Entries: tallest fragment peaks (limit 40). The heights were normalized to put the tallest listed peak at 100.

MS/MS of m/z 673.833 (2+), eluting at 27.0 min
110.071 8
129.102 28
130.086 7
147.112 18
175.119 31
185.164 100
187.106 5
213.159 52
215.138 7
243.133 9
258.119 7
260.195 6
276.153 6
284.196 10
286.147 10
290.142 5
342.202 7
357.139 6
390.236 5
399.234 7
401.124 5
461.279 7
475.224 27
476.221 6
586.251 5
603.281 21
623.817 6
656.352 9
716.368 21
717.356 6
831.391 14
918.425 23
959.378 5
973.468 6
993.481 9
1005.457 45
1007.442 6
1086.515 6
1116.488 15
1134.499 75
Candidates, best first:
1) VIESSDLQGQDR (99%)
Chemical formula: C54H91N17O23 | Intensity explained: 70% | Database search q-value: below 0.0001 | Neutral mass: 1345.651 Da
Fragment annotation: a2 (185.164), y10 (1134.499), b2 (213.159), y9 (1005.457), y1 (175.119), y4 (475.224), y8 (918.425), y6 (716.368), y5 (603.281), y10-18 (1116.488), y7 (831.391), internal-IE (243.133), b3 (342.202), internal-IE-28 (215.138), y5-17 (586.251), y2 (290.142)

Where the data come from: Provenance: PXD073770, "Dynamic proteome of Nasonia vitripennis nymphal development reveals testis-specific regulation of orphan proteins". This one is from Nasonia vitripennis. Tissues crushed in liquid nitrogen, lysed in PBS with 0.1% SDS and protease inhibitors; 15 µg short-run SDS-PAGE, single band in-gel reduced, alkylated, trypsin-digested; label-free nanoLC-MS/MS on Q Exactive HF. Digestion protease: trypsin. Note that the instrument was Q Exactive HF.